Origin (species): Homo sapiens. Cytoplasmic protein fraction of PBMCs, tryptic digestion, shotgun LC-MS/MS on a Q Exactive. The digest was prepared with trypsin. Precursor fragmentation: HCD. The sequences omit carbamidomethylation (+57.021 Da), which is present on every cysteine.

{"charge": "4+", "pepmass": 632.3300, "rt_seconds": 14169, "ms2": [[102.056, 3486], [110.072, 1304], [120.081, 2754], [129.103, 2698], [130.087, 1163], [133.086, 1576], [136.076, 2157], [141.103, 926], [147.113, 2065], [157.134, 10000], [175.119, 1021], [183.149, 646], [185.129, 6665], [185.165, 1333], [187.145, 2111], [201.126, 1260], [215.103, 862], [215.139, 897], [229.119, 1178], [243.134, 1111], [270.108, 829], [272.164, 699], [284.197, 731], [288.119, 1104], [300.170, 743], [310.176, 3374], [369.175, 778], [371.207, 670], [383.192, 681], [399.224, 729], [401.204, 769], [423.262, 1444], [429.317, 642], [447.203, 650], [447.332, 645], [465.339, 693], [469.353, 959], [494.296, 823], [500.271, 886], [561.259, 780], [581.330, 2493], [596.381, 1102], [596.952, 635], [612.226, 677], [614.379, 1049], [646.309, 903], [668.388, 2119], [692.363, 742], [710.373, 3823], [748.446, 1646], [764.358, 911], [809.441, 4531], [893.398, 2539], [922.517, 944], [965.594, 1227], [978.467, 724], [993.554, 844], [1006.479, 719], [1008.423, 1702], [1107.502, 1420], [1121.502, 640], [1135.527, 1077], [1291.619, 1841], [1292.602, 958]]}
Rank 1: ALVDPALHSEEELEAIVESALYK
Certainty: almost certain, 99%
Elemental formula: C113H180N26O39; Monoisotopic mass: 2525.2901 Da; Matched intensity: 62%; Bonds covered: 13 of 22; Source protein: Ras and Rab interactor 3 (RIN3, Q8TB24); Residues: 663-685; Observed mass: 2525.291 Da; Residues the ladder does not order: A1-L2, P5-E12, L13-E14
Annotation:
157.13 a2+
185.13 b2+
809.44 y7+
710.37 y6+
102.06 E immonium
310.18 y2+
129.10 y1-H2O+
581.33 y5+
136.08 Y immonium
147.11 y1+
1291.62 b12+
423.26 y3+
110.07 H immonium
201.13 VE-CO internal
229.12 VE internal
130.09 y1-NH3+
243.13 EL internal
288.12 ESA internal
922.52 y8+
646.31 b12++
215.14 EL-CO internal
215.10 VD internal
993.55 y9+
270.11 ESA-H2O internal
494.30 y4+
401.20 ESAL internal
692.36 y6-H2O+
284.20 b3+
399.22 b4+
383.19 VDPA internal